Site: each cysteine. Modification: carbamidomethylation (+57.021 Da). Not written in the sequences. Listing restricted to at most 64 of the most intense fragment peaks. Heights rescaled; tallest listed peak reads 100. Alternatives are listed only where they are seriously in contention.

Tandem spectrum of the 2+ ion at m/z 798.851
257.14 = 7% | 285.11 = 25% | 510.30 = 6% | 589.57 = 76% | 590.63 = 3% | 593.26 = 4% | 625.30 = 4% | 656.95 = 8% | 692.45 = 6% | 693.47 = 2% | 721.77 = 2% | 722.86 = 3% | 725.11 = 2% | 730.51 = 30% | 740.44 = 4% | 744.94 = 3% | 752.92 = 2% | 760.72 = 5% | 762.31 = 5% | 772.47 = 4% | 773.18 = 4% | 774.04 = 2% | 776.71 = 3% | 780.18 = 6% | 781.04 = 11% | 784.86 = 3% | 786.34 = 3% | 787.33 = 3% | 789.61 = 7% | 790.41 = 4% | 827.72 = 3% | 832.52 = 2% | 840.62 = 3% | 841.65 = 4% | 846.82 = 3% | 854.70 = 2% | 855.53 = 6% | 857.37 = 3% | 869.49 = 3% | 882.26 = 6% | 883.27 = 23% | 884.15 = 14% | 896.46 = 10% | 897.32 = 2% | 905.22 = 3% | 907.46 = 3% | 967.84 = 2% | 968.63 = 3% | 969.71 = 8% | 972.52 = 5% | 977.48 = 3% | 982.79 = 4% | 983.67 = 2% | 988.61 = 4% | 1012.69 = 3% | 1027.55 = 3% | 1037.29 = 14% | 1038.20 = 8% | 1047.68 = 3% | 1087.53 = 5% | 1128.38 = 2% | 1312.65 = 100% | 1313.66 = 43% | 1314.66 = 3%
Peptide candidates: {"HFPSTMGVDDFMGR": 0.99}
Mods: none
Calculated mass: 1595.6861 Da
Share of listed intensity explained: 45%
Precursor neutral mass: 1595.687 Da
Fragment annotation: a2 at 257.14, b2 at 285.11, y4 at 510.30, y5 at 625.30, y12(2+) at 656.95, y13(2+) at 730.51, b8 at 857.37, y8 at 896.46, y8 isotope at 897.32, b9 at 972.52, y9 at 1027.55, b10 at 1087.53, y12 at 1312.65, y12 isotope at 1313.66

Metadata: The material is from Chlamydomonas reinhardtii. Sample conditions: run type: fraction series; strain: UTEX 2337 (cell wall-less); material: whole cells; extract: nuclear extract (CelLytic PN kit); method: size exclusion fractionation (BioSep-SEC-s4000), Orbitrap Fusion; fraction: 27. Digest: trypsin. Low-resolution MS/MS; allow 0.5 m/z on fragment masses.